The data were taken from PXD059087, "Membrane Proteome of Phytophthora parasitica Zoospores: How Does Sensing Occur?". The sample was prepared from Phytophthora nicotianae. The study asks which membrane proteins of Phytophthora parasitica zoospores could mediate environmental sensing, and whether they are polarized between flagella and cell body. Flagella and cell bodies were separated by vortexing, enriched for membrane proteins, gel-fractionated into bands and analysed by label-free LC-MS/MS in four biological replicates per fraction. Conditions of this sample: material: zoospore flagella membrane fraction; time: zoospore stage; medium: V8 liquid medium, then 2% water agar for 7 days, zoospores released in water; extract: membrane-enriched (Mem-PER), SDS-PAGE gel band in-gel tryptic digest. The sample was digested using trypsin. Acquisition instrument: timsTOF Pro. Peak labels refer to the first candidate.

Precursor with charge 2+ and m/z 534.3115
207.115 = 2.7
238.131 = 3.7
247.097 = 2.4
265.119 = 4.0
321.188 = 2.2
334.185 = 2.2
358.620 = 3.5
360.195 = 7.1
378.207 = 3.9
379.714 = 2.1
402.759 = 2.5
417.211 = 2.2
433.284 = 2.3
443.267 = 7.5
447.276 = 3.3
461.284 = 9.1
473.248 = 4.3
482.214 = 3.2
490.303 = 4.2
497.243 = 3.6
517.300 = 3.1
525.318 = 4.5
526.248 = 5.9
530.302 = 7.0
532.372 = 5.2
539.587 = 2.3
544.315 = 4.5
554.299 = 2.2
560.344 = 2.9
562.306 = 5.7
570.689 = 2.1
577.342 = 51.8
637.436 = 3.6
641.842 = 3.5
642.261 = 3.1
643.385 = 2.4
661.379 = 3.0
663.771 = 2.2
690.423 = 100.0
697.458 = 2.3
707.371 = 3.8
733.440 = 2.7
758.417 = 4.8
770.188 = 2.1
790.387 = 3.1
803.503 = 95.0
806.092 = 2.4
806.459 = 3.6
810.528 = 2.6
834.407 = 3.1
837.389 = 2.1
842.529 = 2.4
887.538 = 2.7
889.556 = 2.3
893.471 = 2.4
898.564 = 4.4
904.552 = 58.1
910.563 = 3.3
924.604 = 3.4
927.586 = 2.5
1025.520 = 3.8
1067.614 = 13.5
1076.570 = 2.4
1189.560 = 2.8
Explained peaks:
490.303  y4
577.342  y5
690.423  y6
803.503  y7
904.552  y8
265.119  b2
378.207  b3
887.538  y8-NH3
360.195  b3-H2O
707.371  b6-H2O
1067.614  p
Proposed sequence: YTIISFVPK
Chance of being right: 99%
Modifications: none
Chemical formula: C53H82N10O13
Measured neutral mass: 1066.608 Da
Order taken from the database: F6-K9